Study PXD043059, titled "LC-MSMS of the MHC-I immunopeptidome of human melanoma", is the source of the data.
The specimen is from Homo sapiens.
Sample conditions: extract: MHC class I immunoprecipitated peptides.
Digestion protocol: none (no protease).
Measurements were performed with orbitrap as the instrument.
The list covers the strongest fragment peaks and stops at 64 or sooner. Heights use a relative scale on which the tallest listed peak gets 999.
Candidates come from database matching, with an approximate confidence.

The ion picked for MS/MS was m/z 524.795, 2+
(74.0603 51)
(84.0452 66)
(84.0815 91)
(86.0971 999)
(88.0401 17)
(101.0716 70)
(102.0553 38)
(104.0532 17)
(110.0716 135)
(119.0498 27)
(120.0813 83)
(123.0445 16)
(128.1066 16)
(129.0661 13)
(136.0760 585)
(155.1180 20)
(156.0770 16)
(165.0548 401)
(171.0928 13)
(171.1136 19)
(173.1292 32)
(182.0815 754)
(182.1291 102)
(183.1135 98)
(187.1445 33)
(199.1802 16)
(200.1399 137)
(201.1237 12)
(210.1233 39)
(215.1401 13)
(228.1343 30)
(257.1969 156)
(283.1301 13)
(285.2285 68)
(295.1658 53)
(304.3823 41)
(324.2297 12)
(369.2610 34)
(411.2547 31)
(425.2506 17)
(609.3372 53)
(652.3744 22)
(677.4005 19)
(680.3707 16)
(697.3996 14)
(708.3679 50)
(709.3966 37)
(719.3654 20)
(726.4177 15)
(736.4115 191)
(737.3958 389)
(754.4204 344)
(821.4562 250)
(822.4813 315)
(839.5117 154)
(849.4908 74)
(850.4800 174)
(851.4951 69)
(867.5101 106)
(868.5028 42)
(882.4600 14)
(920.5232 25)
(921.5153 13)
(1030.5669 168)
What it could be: {"QVLREAGLY": "secure"}
Mods: none
Theoretical neutral mass: 1047.5713 Da
Backbone bonds with an ion: 6 of 8
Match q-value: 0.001
Taxon: Homo sapiens
Neutral mass: 1047.575 Da
Order not shown by the fragments: R4-A6
Annotated peaks:
(74.0603 51) [unassigned]
(84.0452 66) [immonium E-H2O]
(84.0815 91) [unassigned]
(86.0971 999) [immonium L/I]
(88.0401 17) [unassigned]
(101.0716 70) [a1]
(102.0553 38) [immonium E]
(104.0532 17) [unassigned]
(110.0716 135) [unassigned]
(119.0498 27) [unassigned]
(120.0813 83) [unassigned]
(123.0445 16) [unassigned]
(128.1066 16) [unassigned]
(129.0661 13) [int AG]
(136.0760 585) [immonium Y]
(155.1180 20) [unassigned]
(156.0770 16) [unassigned]
(165.0548 401) [unassigned]
(171.0928 13) [unassigned]
(171.1136 19) [int GL]
(173.1292 32) [unassigned]
(182.0815 754) [y1]
(182.1291 102) [unassigned]
(183.1135 98) [unassigned]
(187.1445 33) [unassigned]
(199.1802 16) [unassigned]
(200.1399 137) [a2]
(201.1237 12) [unassigned]
(210.1233 39) [b2-H2O]
(215.1401 13) [unassigned]
(228.1343 30) [b2]
(257.1969 156) [unassigned]
(283.1301 13) [unassigned]
(285.2285 68) [unassigned]
(295.1658 53) [y2]
(304.3823 41) [unassigned]
(324.2297 12) [unassigned]
(369.2610 34) [int VLR]
(411.2547 31) [unassigned]
(425.2506 17) [b8-H2O(2+)]
(609.3372 53) [b5-NH3]
(652.3744 22) [unassigned]
(677.4005 19) [unassigned]
(680.3707 16) [b6-NH3]
(697.3996 14) [b6]
(708.3679 50) [y6]
(709.3966 37) [unassigned]
(719.3654 20) [unassigned]
(726.4177 15) [unassigned]
(736.4115 191) [b7-H2O]
(737.3958 389) [b7-NH3]
(754.4204 344) [b7]
(821.4562 250) [y7]
(822.4813 315) [unassigned]
(839.5117 154) [a8]
(849.4908 74) [b8-H2O]
(850.4800 174) [b8-NH3]
(851.4951 69) [unassigned]
(867.5101 106) [b8]
(868.5028 42) [unassigned]
(882.4600 14) [unassigned]
(920.5232 25) [y8]
(921.5153 13) [unassigned]
(1030.5669 168) [unassigned]